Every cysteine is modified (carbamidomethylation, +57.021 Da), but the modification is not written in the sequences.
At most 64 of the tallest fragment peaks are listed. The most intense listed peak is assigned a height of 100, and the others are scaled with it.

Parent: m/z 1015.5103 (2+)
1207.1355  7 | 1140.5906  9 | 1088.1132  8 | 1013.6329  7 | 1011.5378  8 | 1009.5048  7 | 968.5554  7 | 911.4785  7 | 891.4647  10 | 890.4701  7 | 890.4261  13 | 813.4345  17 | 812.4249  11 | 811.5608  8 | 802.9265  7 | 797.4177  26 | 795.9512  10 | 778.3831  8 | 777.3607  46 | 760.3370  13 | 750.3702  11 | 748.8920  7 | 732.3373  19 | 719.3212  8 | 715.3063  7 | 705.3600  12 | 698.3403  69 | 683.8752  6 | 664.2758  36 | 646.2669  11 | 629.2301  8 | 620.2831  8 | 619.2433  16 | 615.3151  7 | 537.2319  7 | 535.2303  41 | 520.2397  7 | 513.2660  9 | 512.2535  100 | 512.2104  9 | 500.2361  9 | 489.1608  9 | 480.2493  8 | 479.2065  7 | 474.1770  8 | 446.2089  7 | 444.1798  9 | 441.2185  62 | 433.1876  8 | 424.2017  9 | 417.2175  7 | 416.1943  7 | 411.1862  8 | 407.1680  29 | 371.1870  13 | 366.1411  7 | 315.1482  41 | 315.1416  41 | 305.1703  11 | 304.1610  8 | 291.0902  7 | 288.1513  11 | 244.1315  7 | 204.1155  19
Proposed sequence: GYWQELIETLVWAHER [very strong]
Formula: C95H136N24O26; Mass error: +0.1 ppm; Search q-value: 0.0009; From protein: photosystem I (psaB, D9IXI4); Protein positions: 1077-1092; Measured neutral mass: 2029.006 Da; Residues the ladder does not order: G1-W3, T9-L10, E15-R16
Annotation:
  512.2535 y4
  698.3403 y5
  441.2185 y3
  777.3607 b6
  535.2303 b4
  664.2758 b5
  407.1680 b3
  797.4177 y6
  760.3370 b6-NH3
  890.4261 b7
  812.4249 y13++
  646.2669 b5-H2O
  1140.5906 y9
  424.2017 y3-NH3
  1011.5378 y8
  304.1610 y2
  683.8752 y11++

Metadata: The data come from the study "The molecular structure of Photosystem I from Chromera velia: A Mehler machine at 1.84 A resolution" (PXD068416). Taxonomy: Chromera velia. The sample: extract: in-gel tryptic digest. Proteolysis was carried out with trypsin. The spectra were recorded on timsTOF SCP.